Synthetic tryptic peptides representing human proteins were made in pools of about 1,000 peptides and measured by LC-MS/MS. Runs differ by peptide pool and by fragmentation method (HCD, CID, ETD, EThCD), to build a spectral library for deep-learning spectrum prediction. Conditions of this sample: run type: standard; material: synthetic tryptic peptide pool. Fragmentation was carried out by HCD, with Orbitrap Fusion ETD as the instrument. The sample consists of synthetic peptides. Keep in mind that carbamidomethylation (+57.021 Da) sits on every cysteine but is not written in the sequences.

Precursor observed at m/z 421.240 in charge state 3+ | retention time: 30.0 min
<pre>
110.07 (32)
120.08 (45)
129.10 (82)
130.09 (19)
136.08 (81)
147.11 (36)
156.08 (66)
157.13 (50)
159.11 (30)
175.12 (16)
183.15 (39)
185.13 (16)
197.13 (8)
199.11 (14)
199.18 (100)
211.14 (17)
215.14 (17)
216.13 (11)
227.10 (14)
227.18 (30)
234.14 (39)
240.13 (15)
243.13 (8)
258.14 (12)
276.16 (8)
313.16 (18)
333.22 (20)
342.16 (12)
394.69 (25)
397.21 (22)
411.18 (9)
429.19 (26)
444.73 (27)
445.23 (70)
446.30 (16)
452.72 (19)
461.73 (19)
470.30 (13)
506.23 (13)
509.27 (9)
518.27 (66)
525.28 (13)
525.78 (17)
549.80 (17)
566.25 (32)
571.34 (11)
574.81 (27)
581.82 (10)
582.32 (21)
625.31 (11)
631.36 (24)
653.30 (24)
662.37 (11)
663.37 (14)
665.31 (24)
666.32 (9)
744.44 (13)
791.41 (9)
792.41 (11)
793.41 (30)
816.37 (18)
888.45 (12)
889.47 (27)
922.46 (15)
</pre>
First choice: LLLEKVHSWH, 99%
Explained intensity: 37% | Specificity: one end was not made by the enzyme | Order not shown by the fragments: none
Fragment matches: 199.18 = a2, 156.08 = y1, 518.27 = y8++, 566.25 = y4, 110.07 = immonium H, 793.41 = y6, 227.18 = b2, 574.81 = y9++, 429.19 = y3, 631.36 = p++, 665.31 = y5, 397.21 = y6++, 452.72 = y7-H2O++, 461.73 = y7++, 922.46 = y7, 470.30 = int LEKV, 342.16 = y2, 509.27 = y8-H2O++, 411.18 = y3-H2O, 666.32 = y5 isotope